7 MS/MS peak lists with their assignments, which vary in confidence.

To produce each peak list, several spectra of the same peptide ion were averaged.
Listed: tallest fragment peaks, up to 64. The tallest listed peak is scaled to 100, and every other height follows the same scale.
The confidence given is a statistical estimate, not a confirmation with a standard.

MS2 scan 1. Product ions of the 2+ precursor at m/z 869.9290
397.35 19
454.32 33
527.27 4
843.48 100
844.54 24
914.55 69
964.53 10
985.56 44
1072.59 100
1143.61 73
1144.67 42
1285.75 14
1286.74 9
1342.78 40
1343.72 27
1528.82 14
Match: PLWGAAASAAPAADGDAAR
Confidence in the match: highly likely
Explained peaks: 843.48 is y9, 914.55 is y10, 985.56 is y11, 1072.59 is y12, 1143.61 is y13, 1285.75 is y15, 1342.78 is y16, 1528.82 is y17, 397.35 is b3, 454.32 is b4, 527.27 is y12-H2O²⁺, 844.54 is y9 isotope, 1144.67 is y13 isotope, 1286.74 is y15 isotope, 1343.72 is y16 isotope

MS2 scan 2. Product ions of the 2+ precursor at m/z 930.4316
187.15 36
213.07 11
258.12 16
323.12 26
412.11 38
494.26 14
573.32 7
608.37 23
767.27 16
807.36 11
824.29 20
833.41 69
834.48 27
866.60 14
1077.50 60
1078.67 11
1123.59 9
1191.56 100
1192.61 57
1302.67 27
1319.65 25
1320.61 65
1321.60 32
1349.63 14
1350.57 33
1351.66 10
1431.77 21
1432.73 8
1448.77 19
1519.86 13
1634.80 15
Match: QPDAQEN[Deamidated]GWLLDGYPR
Confidence in the match: highly likely
Explained peaks: 833.41 is y7, 1191.56 is y10, 1320.61 is y11, 1448.77 is y12, 1519.86 is y13, 1634.80 is y14, 866.60 is y15²⁺, 412.11 is b4, 1302.67 is y11-H2O, 1431.77 is y12-NH3, 323.12 is b3-H2O, 767.27 is b7-NH3, 824.29 is b8-NH3, 1123.59 is b10-NH3, 1350.57 is b12-H2O, 834.48 is y7 isotope, 1192.61 is y10 isotope, 1321.60 is y11 isotope, 1432.73 is y12-NH3 isotope

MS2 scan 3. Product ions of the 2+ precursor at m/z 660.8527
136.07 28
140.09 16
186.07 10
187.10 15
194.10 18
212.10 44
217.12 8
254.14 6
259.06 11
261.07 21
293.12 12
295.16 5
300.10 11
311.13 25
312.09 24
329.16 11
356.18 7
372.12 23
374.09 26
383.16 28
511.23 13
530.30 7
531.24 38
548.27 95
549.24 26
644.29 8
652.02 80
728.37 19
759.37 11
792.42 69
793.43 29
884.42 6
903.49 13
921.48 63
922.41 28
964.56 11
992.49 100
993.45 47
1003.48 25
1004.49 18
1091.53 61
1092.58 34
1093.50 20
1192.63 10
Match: QTVAEMLPYLR
Confidence in the match: almost certain
Explained peaks: 548.27 is y4, 792.42 is y6, 921.48 is y7, 992.49 is y8, 1091.53 is y9, 1192.63 is y10, 329.16 is b3, 530.30 is y4-H2O, 531.24 is y4-NH3, 644.29 is y5-NH3, 903.49 is y7-H2O, 212.10 is b2-H2O, 311.13 is b3-H2O, 383.16 is b4-NH3, 511.23 is b5-H2O, 372.12 is a4, 652.02 is precursor-H2O²⁺, 136.07 is Imm-Y, 549.24 is y4 isotope, 793.43 is y6 isotope, 922.41 is y7 isotope, 993.45 is y8 isotope, 1092.58 is y9 isotope

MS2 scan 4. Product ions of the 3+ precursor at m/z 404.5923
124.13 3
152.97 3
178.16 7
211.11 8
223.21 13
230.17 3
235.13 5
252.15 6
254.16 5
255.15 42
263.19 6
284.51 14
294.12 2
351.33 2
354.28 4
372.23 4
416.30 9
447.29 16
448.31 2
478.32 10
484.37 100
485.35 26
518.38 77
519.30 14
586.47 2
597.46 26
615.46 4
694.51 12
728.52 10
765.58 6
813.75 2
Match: LHPVAPLLVPR
Confidence in the match: almost certain
Explained peaks: 484.37 is y4, 597.46 is y5, 694.51 is y6, 765.58 is y7, 447.29 is b4, 518.38 is b5, 615.46 is b6, 728.52 is b7, 254.16 is y2-H2O, 255.15 is y2-NH3, 354.28 is y3-NH3, 223.21 is a2, 448.31 is b4 isotope, 485.35 is y4 isotope

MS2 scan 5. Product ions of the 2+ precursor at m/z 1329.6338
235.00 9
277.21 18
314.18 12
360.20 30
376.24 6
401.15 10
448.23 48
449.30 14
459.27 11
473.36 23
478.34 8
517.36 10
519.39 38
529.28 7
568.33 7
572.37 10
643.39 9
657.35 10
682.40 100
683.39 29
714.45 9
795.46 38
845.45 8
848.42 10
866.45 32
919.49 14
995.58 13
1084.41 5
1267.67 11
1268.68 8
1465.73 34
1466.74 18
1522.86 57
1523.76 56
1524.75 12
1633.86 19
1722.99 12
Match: LYTLVEM[Oxidation]AAQGPTGGSAEAIYAGEDK
Confidence in the match: highly likely
Explained peaks: 448.23 is y4, 519.39 is y5, 682.40 is y6, 795.46 is y7, 995.58 is y9, 1267.67 is y13, 1465.73 is y15, 1522.86 is y16, 1084.41 is y22²⁺, 277.21 is b2, 1633.86 is y17-NH3, 360.20 is b3-H2O, 473.36 is b4-H2O, 572.37 is b5-H2O, 919.49 is b8-H2O, 848.42 is b7-H2O or y8-H2O, 866.45 is y8 or b7, 449.30 is y4 isotope, 683.39 is y6 isotope, 1268.68 is y13 isotope, 1466.74 is y15 isotope, 1523.76 is y16 isotope

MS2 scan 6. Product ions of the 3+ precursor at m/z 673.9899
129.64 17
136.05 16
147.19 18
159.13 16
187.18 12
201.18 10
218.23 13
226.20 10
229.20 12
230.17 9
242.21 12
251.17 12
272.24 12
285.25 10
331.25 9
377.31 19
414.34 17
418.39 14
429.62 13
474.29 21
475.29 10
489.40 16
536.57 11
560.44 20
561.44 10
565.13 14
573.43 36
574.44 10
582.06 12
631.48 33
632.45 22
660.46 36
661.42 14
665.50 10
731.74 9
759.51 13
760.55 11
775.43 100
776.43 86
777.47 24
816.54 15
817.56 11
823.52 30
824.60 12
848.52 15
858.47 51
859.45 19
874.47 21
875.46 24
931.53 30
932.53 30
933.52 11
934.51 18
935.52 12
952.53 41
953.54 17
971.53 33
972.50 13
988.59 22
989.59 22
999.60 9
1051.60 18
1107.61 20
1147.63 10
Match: RDMAWDVGTGN[Deamidated]GQAAASLAK
Confidence in the match: highly likely
Alternative assignments: RDMAWDVGTGNGQ[Deamidated]AAASLAK - less likely
The doubt is over which residue is modified.
Explained peaks (best match): 147.19 is y1, 218.23 is y2, 331.25 is y3, 418.39 is y4, 489.40 is y5, 560.44 is y6, 631.48 is y7, 759.51 is y8, 816.54 is y9, 988.59 is y11, 272.24 is b2, 474.29 is b4, 660.46 is b5, 775.43 is b6, 874.47 is b7, 201.18 is y2-NH3, 971.53 is y11-NH3, 931.53 is y10 or b8, 159.13 is Imm-W, 661.42 is b5 isotope, 972.50 is y11-NH3 isotope

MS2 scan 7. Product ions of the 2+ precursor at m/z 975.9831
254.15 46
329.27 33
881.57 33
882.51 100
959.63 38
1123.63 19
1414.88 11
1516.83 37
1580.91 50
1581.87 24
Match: LTGVTGGDQ[Deamidated]VAAAM[Oxidation]GIYGPR
Confidence in the match: about even
Explained peaks: 329.27 is y3, 1580.91 is y16, 254.15 is b3-H2O or y2-H2O, 1581.87 is y16 isotope

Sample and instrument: The specimen is from Zea mays. Peptides were fragmented with HCD. Fragment m/z values are accurate only to about 0.5.